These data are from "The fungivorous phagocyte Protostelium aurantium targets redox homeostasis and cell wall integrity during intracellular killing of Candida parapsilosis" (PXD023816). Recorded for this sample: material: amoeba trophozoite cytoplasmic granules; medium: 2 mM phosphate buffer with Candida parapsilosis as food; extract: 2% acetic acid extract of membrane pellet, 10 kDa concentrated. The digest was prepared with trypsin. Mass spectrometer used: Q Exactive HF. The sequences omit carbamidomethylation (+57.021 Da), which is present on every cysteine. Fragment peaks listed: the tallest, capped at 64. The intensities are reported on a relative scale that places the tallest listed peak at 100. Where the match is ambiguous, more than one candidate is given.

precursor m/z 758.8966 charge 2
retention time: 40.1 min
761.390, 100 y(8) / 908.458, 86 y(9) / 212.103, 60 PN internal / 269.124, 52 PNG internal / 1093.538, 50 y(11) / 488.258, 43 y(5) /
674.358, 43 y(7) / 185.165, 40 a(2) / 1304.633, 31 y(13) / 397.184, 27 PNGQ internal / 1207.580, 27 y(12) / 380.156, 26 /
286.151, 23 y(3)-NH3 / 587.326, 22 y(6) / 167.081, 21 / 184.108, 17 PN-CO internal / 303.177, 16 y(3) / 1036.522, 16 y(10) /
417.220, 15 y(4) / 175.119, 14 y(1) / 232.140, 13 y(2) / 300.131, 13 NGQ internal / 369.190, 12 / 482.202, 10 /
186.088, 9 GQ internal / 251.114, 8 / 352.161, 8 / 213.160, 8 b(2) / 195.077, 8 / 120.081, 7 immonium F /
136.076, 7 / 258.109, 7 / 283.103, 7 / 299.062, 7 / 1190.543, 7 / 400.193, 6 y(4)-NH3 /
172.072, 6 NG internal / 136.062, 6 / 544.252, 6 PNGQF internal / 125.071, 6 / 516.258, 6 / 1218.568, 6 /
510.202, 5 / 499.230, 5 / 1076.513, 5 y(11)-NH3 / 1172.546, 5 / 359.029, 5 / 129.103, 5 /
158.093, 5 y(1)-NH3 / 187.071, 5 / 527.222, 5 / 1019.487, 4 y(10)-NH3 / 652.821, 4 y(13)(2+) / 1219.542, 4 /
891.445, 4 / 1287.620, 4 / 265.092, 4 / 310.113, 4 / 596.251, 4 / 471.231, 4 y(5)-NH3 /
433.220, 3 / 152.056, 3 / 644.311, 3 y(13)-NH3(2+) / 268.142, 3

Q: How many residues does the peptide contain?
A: Length: 15 residues.

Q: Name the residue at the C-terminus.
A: Arginine, symbol R.

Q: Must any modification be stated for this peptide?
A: No, nothing to report.

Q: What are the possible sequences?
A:
1. VIPNGQFSSVANAGR	99%

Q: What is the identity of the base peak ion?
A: m/z 761.390 is identified as y(8), representing the last 8 residues (SSVANAGR), charge 1+.

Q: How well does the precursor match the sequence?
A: Calculated m/z: 758.8970; error: -0.5 ppm.

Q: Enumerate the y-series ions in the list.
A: y1, y2, y3, y4, y5, y6, y7, y8, y9, y10, y11, y12 and y13.

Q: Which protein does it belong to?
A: Calponin-homology (CH) domain-containing protein (PROFUN_01425, A0A2P6NT70, Planoprotostelium fungivorum), residues 87 to 101.